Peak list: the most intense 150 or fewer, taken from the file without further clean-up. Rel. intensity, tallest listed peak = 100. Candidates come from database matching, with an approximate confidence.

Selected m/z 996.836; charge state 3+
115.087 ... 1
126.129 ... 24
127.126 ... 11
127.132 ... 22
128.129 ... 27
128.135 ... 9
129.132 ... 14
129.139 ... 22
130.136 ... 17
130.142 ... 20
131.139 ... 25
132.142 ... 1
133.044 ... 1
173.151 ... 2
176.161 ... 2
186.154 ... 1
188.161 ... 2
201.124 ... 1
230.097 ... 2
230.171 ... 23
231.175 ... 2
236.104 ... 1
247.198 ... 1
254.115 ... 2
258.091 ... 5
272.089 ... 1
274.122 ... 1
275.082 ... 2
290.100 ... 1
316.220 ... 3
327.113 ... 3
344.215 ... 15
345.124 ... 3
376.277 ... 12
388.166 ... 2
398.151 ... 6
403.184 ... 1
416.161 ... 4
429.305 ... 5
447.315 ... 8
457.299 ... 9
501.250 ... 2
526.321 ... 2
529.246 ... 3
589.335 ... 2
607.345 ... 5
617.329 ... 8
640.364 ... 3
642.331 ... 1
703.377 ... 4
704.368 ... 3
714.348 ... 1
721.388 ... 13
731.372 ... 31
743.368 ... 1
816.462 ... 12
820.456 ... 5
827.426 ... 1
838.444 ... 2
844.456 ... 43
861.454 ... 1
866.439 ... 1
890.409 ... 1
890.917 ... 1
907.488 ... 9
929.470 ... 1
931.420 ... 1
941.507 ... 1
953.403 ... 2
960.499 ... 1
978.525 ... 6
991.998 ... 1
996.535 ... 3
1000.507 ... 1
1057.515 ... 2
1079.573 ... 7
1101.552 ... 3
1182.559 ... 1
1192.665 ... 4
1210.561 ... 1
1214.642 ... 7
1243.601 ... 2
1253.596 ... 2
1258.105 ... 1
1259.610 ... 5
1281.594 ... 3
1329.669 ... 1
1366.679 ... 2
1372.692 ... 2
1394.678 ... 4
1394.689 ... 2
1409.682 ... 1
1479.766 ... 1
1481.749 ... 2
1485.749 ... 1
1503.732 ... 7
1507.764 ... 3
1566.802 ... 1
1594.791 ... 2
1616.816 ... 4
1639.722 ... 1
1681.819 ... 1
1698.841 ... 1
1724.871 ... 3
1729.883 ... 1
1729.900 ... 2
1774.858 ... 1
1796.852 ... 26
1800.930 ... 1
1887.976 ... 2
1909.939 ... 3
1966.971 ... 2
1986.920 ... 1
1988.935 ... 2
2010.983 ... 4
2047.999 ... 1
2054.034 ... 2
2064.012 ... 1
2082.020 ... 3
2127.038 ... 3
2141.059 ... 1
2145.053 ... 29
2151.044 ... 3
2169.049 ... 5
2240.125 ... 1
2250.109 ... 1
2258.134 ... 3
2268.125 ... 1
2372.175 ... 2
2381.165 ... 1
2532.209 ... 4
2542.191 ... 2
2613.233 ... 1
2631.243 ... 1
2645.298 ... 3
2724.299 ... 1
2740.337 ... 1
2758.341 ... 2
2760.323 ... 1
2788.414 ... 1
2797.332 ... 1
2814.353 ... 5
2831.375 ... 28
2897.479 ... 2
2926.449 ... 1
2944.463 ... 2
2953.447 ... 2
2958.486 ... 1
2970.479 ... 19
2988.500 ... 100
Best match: unknown

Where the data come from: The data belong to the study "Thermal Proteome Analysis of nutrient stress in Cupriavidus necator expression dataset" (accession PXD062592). Taxonomy: Cupriavidus necator H16. Recorded for this sample: strain: H16; material: cells. The protease here was trypsin. Instrument of acquisition: Q Exactive. The peak lists were processed by MaxQuant, which moves fragments of known charge to their 1+ m/z.